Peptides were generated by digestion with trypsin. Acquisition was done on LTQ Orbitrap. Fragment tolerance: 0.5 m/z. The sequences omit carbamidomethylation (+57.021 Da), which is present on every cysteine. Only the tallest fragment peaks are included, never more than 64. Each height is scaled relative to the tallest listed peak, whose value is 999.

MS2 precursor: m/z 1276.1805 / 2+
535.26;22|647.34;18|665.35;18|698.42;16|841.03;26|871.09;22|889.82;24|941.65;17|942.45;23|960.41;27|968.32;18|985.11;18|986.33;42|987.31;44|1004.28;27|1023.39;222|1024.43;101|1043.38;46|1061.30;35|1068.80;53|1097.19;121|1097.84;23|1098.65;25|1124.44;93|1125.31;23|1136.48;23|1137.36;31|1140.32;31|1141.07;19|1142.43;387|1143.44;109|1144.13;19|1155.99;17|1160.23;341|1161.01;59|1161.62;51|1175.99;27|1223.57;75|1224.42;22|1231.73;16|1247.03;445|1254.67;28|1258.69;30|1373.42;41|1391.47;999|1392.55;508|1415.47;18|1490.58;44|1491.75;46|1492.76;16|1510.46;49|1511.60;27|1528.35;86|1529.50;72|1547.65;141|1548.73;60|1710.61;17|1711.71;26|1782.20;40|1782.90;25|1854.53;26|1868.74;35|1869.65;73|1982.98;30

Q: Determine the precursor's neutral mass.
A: It is 2550.346 Da, since (m/z − 1.00728) × 2 gives that value.

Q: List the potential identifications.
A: VTASGPGLSAYGVPASLPVEFAIDAR(+6.02)
Reliability: 99%
Other contenders: none in contention

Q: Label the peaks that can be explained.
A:
* 986.33 = b11-H2O
* 987.31 = b11-NH3
* 1004.28 = b11
* 1023.39 = y9
* 1024.43 = y9 isotope
* 1043.38 = b12-H2O
* 1061.30 = b12
* 1097.19 = y22++
* 1136.48 = y10
* 1140.32 = y23++
* 1142.43 = b13-H2O
* 1143.44 = b13-H2O isotope
* 1160.23 = b13
* 1175.99 = y24++
* 1223.57 = y11
* 1224.42 = y11 isotope
* 1373.42 = y13-H2O
* 1391.47 = y13
* 1392.55 = y13 isotope
* 1415.47 = b16
* 1490.58 = y14
* 1491.75 = y14 isotope
* 1510.46 = b17-H2O
* 1511.60 = b17-H2O isotope
* 1528.35 = b17
* 1547.65 = y15
* 1548.73 = y15 isotope
* 1868.74 = y18
* 1982.98 = b21-H2O

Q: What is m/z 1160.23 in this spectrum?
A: For m/z 1160.23, the assignment is b13: the first 13 residues (VTASGPGLSAYGV), charge 1+.